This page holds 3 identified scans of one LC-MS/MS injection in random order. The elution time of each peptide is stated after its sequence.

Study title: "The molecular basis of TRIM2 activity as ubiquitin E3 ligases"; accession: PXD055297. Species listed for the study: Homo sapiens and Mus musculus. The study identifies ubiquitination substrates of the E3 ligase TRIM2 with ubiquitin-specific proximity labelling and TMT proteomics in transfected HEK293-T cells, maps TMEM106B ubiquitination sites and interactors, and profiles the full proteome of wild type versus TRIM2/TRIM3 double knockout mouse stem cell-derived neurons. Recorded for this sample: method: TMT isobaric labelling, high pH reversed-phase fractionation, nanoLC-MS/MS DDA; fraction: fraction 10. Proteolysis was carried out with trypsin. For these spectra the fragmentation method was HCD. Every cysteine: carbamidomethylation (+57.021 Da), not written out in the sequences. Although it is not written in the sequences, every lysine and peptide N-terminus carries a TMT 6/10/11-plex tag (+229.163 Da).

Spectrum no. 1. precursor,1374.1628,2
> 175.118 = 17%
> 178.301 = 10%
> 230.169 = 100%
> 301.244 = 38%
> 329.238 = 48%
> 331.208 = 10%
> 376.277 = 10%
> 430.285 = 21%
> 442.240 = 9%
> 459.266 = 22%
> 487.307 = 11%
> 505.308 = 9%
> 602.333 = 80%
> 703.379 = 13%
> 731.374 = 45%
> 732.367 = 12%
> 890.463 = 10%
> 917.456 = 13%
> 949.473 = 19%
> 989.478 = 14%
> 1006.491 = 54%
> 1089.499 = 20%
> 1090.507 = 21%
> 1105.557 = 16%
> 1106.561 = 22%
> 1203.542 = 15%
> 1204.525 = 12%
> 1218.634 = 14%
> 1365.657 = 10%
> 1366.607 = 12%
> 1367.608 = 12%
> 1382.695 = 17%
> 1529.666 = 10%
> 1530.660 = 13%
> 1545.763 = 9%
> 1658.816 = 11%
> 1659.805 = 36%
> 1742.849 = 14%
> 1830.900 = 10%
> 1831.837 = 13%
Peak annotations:
m/z 175.118: y1
m/z 331.208: y3
m/z 459.266: y4
m/z 949.473: y8
m/z 1006.491: y9
m/z 1105.557: y10
m/z 1218.634: y11
m/z 1658.816: y14
m/z 329.238: b1
m/z 430.285: b2
m/z 487.307: b3
m/z 602.333: b4
m/z 731.374: b5
m/z 917.456: b6
m/z 1089.499: b8
m/z 1203.542: b9
m/z 1366.607: b10
m/z 1529.666: b11
m/z 442.240: y4-NH3
m/z 989.478: y9-NH3
m/z 301.244: a1
m/z 703.379: a5
m/z 1365.657: precursor-NH3++
m/z 230.169: tag ion
m/z 1090.507: b8 isotope
m/z 1106.561: y10 isotope
m/z 1367.608: b10 isotope
m/z 1530.660: b11 isotope
Sequences that fit:
1. VTGDEWGDNYYLVGPYTEQGVR, very high
Elution time: 81.5 minutes

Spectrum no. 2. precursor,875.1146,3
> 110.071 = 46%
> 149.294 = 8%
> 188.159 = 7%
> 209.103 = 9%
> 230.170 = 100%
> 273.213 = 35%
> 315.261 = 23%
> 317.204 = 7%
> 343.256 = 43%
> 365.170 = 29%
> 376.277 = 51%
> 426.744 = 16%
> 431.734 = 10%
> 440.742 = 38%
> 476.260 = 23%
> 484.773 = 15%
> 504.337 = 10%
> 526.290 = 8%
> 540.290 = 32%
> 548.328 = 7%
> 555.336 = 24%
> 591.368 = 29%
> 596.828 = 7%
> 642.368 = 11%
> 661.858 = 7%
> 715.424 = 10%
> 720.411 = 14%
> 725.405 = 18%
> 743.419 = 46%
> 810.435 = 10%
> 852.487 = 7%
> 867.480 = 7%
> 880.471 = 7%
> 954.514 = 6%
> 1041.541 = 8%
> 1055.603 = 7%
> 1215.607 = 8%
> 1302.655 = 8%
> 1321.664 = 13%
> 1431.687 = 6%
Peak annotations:
m/z 376.277: y1
m/z 504.337: y2
m/z 591.368: y3
m/z 720.411: y4
m/z 867.480: y5
m/z 954.514: y6
m/z 1041.541: y7
m/z 1215.607: y9
m/z 1431.687: y11
m/z 343.256: b1
m/z 555.336: b3
m/z 642.368: b4
m/z 743.419: b5
m/z 880.471: b6
m/z 440.742: b6++
m/z 476.260: b7++
m/z 540.290: b8++
m/z 596.828: b9++
m/z 725.405: b5-H2O
m/z 431.734: b6-H2O++
m/z 315.261: a1
m/z 715.424: a5
m/z 209.103: internal-HA
m/z 110.071: imm H
m/z 230.170: tag ion
Sequences that fit:
1. IPDSTHAQLESSSSSFESQK, very high
Elution time: 50.4 minutes

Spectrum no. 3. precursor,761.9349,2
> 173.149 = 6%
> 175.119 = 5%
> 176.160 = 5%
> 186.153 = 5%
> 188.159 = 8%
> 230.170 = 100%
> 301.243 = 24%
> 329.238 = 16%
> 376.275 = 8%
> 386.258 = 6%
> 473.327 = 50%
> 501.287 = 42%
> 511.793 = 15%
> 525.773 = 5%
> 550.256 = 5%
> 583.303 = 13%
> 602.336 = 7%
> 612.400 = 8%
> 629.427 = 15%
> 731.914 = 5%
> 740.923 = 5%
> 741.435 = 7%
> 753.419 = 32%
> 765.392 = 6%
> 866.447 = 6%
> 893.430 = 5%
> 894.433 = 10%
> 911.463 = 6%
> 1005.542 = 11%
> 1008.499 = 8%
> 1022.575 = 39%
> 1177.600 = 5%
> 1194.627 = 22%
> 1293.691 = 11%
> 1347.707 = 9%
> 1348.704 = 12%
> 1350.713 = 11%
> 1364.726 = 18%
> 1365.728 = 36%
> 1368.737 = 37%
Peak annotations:
m/z 376.275: y1
m/z 473.327: y2
m/z 629.427: y3
m/z 1022.575: y6
m/z 511.793: y6++
m/z 1194.627: y8
m/z 329.238: b1
m/z 386.258: b2
m/z 501.287: b3
m/z 602.336: b4
m/z 765.392: b5
m/z 894.433: b6
m/z 525.773: b7++
m/z 612.400: y3-NH3
m/z 741.435: y4-NH3
m/z 1005.542: y6-NH3
m/z 1177.600: y8-NH3
m/z 301.243: a1
m/z 866.447: a6
m/z 753.419: precursor-NH3++
m/z 550.256: internal-TYER
m/z 230.170: tag ion
Sequences that fit:
1. VGDTYERPK, very high
Elution time: 26.1 minutes